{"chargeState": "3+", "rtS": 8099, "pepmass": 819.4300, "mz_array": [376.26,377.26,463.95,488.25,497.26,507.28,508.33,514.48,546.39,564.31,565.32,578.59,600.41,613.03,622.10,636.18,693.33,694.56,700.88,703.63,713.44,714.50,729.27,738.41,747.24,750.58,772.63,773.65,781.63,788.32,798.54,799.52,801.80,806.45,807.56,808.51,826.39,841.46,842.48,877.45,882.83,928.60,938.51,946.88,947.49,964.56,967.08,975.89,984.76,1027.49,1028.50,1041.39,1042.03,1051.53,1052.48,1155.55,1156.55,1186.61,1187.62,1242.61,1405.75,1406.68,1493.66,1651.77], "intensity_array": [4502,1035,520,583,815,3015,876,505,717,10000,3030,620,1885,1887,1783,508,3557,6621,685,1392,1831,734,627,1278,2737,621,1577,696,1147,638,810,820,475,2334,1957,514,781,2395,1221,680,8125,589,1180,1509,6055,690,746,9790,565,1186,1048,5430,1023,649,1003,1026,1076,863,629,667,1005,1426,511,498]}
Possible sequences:
1. (+229.16)-EQILQGEQSYSSALEGMK(+229.16) - 99%
Chemical formula: C100[13C]8H176N24[15N]2O36S
Calculated monoisotopic mass: 2455.2670 Da
Matched intensity: 74%
Bond coverage: 14 of 17
From protein: Centrosomal protein of 63 kDa (CEP63, Q96MT8)
Precursor neutral mass: 2455.268 Da
Peak identities:
- y1, 376.26
- y2, 507.28
- y3, 564.31
- y4, 693.33
- y5, 806.45
- y6, 877.45
- y7, 964.56
- y8, 1051.53
- b3, 600.41
- b4, 713.44
- b5, 841.46
- b7, 1027.49
- b8, 1155.55
- b9, 1242.61
- b9²⁺, 622.10
- b10, 1405.75
- b10²⁺, 703.63
- b11²⁺, 747.24
- b13²⁺, 826.39
- b14²⁺, 882.83
- b15²⁺, 946.88
- b16²⁺, 975.89
- b17²⁺, 1041.39
- y3-H2O, 546.39
- y13-H2O²⁺, 799.52
- b9-H2O²⁺, 613.03
- b10-H2O²⁺, 694.56
- b12-H2O²⁺, 781.63
- y1+i, 377.26
- y2+i, 508.33
- y3+i, 565.32
- b4+i, 714.50
- b5+i, 842.48

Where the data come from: Species of origin: Homo sapiens. Experimental condition: run type: fraction series; strain: Jurkat; material: cells; health: T-cell acute lymphoblastic leukemia cell line; time: 4 hours; tmt channels: vehicle (DMSO) x3, ALV1 1 µM, ALV2 1 µM; fraction: 4. The proteins had been digested by trypsin. For these measurements the instrument was Orbitrap Fusion Lumos and fragmentation was done by CID. Low-resolution MS/MS; allow 0.5 m/z on fragment masses.